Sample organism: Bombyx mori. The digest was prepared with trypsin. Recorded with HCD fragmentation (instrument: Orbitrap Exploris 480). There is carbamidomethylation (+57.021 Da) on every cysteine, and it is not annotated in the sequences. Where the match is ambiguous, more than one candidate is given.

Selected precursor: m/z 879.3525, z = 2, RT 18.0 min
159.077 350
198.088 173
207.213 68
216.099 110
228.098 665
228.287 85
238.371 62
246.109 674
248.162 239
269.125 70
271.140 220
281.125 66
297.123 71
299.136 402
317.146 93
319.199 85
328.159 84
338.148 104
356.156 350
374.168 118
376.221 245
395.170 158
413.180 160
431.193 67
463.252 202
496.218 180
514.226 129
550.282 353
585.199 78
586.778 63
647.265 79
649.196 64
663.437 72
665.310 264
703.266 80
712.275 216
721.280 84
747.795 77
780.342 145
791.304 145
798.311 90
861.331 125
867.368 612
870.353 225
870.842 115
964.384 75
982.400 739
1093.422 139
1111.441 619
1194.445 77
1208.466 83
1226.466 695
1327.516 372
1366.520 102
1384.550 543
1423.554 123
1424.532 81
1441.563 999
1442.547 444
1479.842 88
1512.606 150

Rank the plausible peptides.
TGSAGGTDEDSDDSSGATK
Est. probability: 99%

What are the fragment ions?
1441.56 [y_15] | 982.40 [y_10] | 1226.47 [y_12] | 246.11 [b_3] | 228.10 [b_3-H2O] | 1111.44 [y_11] | 867.37 [y_9] | 1384.55 [y_14] | 299.14 [b_4-H2O] | 1327.52 [y_13] | 550.28 [y_6] | 159.08 [b_2] | 356.16 [b_5-H2O] | 665.31 [y_7] | 376.22 [y_4] | 248.16 [y_2] | 870.35 [parent-H2O++] | 712.28 [y_15-H2O++] | 463.25 [y_5] | 198.09 [GSA-H2O internal] | 413.18 [b_6-H2O] | 1512.61 [y_16] | 791.30 [y_17-H2O++] | 780.34 [y_8] | 1093.42 [y_11-H2O] | 514.23 [b_7-H2O] | 1423.55 [y_15-H2O] | 374.17 [b_5] | 870.84 [parent-NH3++] | 216.10 [GSA internal] | 1366.52 [y_14-H2O] | 317.15 [b_4] | 319.20 [y_3] | 721.28 [y_15++] | 1208.47 [y_12-H2O] | 1424.53 [y_15-NH3] | 647.27 [b_8] | 747.80 [y_16-H2O++] | 964.38 [y_10-H2O] | 431.19 [b_6]

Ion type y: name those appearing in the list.
y2, y3, y4, y5, y6, y7, y8, y9, y10, y11, y12, y13, y14, y15 and y16.